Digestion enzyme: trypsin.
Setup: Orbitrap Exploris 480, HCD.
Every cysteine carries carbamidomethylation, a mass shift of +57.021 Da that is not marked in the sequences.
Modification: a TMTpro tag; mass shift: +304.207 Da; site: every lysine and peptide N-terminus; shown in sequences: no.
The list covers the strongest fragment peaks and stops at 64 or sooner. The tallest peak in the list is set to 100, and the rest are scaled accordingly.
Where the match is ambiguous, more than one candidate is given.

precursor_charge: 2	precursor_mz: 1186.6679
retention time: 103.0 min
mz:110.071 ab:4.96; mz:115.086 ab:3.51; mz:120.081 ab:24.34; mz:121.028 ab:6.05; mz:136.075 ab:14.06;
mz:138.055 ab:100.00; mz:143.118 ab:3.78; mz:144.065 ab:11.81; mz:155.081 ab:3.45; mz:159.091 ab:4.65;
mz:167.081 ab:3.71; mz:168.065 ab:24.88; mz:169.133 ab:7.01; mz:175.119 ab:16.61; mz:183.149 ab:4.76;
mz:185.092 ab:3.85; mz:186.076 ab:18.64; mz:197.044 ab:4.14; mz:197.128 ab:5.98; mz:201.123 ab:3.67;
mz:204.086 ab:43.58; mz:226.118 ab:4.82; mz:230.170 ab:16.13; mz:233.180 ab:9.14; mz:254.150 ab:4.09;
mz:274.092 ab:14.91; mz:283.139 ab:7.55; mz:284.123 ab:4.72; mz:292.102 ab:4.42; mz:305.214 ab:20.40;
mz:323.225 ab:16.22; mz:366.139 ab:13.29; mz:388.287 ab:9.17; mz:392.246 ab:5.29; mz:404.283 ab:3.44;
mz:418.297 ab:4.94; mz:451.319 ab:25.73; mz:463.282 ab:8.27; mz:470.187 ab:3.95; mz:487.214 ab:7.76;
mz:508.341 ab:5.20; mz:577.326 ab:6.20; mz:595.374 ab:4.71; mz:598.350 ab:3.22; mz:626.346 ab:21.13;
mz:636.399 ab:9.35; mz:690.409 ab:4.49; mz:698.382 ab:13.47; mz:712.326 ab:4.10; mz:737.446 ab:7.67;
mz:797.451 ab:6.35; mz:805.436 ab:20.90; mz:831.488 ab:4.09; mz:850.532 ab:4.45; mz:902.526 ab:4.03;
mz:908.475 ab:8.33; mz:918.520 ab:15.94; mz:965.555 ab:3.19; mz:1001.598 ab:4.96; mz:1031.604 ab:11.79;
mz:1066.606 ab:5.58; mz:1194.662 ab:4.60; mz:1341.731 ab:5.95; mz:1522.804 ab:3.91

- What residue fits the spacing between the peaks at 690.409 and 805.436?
  A residue mass of 115.027, that of aspartate (D), matches the observed gap of 115.027.

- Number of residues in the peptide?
  Residue count: 16.

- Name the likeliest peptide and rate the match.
  #1 SNALDIIFQTDLTGQK (confidence 0.98)

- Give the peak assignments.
  120.081	immonium F
305.214	intact tag
392.246	b1
451.319	y1
577.326	b3
636.399	y3
690.409	b4
737.446	y4
805.436	b5
850.532	y5
918.520	b6
965.555	y6
1031.604	b7
1066.606	y7
1194.662	y8
1341.731	y9
1522.804	b11